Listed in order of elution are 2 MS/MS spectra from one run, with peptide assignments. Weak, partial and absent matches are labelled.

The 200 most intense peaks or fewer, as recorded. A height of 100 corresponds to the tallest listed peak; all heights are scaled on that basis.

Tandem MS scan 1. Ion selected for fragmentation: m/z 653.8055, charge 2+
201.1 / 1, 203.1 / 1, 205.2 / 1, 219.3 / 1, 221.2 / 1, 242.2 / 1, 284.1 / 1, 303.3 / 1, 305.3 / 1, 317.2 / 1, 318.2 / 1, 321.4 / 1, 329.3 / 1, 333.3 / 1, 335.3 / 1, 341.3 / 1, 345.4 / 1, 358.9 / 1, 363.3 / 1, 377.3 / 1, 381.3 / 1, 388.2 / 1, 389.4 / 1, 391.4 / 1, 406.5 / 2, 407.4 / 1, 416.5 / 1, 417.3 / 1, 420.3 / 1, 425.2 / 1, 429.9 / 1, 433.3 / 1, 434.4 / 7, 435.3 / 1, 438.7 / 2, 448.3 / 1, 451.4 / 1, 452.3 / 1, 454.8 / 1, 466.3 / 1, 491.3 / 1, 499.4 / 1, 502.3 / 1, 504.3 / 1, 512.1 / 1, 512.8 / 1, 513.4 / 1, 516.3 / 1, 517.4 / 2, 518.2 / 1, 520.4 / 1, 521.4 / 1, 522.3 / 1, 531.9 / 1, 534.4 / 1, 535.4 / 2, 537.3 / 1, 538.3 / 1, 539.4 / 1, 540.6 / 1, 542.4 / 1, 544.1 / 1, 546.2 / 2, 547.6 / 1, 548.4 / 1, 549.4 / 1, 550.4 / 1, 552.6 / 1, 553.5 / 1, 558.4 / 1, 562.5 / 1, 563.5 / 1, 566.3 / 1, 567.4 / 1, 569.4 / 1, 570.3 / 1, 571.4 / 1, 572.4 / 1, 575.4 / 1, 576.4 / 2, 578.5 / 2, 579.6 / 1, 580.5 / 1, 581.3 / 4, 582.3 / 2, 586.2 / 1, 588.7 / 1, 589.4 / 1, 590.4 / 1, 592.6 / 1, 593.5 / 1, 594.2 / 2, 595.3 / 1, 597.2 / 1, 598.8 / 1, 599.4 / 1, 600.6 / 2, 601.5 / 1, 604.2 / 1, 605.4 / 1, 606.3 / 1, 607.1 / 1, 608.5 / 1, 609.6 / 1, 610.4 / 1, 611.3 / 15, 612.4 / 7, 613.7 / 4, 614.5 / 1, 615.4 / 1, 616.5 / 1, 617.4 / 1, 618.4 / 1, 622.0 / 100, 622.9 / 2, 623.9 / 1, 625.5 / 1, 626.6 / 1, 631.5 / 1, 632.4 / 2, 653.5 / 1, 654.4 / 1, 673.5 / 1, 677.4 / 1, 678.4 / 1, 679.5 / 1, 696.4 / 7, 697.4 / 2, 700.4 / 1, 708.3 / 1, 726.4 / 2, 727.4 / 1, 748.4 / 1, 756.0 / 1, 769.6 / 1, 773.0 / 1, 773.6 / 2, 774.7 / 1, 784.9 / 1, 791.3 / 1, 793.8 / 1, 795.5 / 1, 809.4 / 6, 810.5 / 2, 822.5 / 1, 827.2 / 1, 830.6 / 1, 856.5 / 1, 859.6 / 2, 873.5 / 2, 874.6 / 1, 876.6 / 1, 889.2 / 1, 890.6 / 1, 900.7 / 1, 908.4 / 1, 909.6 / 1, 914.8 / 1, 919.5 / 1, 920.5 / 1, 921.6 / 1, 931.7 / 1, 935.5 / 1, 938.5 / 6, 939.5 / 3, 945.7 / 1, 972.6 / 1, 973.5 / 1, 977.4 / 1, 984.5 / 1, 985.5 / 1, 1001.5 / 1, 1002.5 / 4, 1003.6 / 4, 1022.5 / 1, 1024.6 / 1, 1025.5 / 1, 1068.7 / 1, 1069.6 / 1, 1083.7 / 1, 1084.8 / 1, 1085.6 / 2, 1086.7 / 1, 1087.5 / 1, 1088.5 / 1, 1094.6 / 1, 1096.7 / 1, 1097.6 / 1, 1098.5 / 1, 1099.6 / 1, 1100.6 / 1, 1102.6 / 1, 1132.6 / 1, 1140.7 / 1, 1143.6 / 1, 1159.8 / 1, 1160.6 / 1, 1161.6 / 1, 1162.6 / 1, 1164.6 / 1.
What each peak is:
- 434.4: b1
- 435.3: b1 M+1
- 581.3: b2
- 582.3: b2 M+1
- 611.3: y4
- 612.4: y4 M+1
- 696.4: b3
- 697.4: b3 M+1
- 726.4: y5
- 727.4: y5 M+1
Match: [iTRAQ8plex]-EM[Oxidation]DYIC[Carbamidomethyl]R
P(correct): 0.70
Also possible: nothing close

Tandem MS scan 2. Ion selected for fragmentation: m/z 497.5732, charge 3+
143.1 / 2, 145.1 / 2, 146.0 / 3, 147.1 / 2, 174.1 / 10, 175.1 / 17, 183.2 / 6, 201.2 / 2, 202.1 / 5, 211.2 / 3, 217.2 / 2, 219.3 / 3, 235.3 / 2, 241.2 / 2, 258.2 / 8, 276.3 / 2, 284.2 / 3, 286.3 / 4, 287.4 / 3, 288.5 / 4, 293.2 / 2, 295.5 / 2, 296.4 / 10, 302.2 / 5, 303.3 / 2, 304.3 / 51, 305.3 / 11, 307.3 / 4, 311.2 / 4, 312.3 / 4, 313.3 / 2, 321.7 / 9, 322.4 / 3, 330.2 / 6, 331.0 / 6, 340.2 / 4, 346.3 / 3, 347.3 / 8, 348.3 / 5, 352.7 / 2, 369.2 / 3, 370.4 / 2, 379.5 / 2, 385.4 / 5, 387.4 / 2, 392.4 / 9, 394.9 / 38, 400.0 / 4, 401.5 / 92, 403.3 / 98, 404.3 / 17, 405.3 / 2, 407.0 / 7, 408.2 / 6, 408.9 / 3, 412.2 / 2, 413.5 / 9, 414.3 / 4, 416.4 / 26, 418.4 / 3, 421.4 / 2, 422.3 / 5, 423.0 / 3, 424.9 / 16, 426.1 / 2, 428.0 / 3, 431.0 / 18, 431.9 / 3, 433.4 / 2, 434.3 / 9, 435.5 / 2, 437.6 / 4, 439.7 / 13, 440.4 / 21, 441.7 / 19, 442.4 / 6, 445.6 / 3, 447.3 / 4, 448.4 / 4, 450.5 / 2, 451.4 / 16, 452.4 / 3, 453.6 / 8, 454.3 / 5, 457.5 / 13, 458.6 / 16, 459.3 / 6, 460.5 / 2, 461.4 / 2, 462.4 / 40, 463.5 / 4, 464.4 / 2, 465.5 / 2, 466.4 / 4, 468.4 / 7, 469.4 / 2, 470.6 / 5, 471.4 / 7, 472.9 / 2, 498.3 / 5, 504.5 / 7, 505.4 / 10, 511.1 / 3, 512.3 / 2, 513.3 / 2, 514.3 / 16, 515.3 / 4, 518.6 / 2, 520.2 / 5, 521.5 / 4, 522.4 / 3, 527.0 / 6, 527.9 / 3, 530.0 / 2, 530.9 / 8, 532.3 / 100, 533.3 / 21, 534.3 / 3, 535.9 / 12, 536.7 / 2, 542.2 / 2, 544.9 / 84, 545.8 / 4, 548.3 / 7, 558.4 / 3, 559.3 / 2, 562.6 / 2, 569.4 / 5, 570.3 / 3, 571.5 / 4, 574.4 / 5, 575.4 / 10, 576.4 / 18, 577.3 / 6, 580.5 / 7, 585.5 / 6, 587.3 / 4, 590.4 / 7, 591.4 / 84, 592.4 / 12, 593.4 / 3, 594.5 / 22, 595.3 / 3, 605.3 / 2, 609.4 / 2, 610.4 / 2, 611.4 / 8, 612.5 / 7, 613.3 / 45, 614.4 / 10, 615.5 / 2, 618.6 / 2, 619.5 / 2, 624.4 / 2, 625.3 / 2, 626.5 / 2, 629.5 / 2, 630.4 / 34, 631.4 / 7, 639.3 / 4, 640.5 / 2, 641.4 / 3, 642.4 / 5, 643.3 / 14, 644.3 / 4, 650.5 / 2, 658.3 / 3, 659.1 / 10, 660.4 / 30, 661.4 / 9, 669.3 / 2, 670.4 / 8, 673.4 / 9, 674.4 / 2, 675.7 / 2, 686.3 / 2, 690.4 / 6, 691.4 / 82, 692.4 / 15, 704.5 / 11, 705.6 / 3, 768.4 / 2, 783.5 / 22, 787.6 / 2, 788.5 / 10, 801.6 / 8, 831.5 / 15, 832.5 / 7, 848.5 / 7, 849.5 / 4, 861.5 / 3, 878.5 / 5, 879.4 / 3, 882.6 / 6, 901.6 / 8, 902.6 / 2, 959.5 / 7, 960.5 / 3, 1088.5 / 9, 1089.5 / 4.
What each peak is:
- 174.1: b1
- 175.1: y1
- 431.0: y7++
- 514.3: b5-H2O
- 515.3: b5-H2O M+1
- 532.3: b5
- 533.3: b5 M+1
- 535.9: b10++
- 613.3: b6-H2O
- 614.4: b6-H2O M+1
- 659.1: b12++ or y12++
- 959.5: y8
- 960.5: y8 M+1
Match: [Acetyl]-MSSLAVRDPAMDR
P(correct): 0.15
Also possible: [iTRAQ8plex]-VTYDMTEGDR, 0.15
More than one sequence is compatible with the scan.

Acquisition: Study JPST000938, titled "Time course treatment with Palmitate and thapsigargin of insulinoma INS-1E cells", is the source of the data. Biological source: Rattus rattus. Sample conditions: material: INS-1E insulinoma cells; strain: INS-1E. Digested with trypsin. Spectra from LTQ Orbitrap Velos, fragmentation method CID. Fragment masses are of low resolution, good to about 0.5 m/z.